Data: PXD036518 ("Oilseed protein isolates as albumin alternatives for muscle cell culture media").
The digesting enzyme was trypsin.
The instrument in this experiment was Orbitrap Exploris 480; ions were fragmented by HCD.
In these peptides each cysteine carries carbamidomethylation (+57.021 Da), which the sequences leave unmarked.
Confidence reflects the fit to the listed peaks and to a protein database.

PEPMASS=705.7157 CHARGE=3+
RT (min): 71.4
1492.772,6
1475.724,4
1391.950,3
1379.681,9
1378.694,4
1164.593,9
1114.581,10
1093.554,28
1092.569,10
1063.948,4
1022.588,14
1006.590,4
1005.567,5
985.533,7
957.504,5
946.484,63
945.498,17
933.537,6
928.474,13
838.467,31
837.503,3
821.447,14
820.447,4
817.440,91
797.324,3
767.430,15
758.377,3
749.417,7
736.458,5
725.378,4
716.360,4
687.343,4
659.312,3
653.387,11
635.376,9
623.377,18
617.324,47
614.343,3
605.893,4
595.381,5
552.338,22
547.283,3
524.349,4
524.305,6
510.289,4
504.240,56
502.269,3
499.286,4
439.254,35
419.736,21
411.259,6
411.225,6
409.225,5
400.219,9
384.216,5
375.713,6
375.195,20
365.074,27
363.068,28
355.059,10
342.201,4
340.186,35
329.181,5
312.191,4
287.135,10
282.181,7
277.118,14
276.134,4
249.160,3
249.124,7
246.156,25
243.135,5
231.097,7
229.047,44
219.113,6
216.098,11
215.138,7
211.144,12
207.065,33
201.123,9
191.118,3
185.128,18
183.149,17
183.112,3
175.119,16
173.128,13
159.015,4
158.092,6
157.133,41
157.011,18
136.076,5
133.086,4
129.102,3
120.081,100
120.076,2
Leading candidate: ALPLEVITNAFQ(+0.98)ISLEEAR
Confidence: 0.50
Not ruled out: ALPLEVLTNAFQ(+0.98)ISLEEAR (0.50)
The I/L forms fit the peaks equally well.
Marked peaks, assuming the first: 175.12 y1, 246.16 y2, 375.20 y3, 504.24 y4, 617.32 y5, 817.44 y7, 409.23 y7++, 946.48 y8, 1093.55 y9, 547.28 y9++, 1164.59 y10, 1379.68 y12, 1492.77 y13, 185.13 b2, 282.18 b3, 524.31 b5, 623.38 b6, 736.46 b7, 837.50 b8, 1022.59 b10, 158.09 y1-NH3, 400.22 y7-H2O++, 928.47 y8-H2O, 1475.72 y13-NH3, 957.50 y17-NH3++, 933.54 b9-H2O, 1005.57 b10-NH3, 157.13 a2, 595.38 a6, 173.13 internal IS-CO, 183.11 internal IS-H2O, 183.15 internal LP-CO, 191.12 internal AF-CO, 201.12 internal IS, 211.14 internal LP, 215.14 internal IT, 216.10 internal TN, 219.11 internal AF, 243.14 internal LE, 249.12 internal FQ(+0.98)-CO, 277.12 internal FQ(+0.98), 287.14 internal TNA, 329.18 internal ITN, 340.19 internal PLE, 342.20 internal LEV, 439.25 internal PLEV, 552.34 internal PLEVI, 653.39 internal PLEVIT, 120.08 imm(F)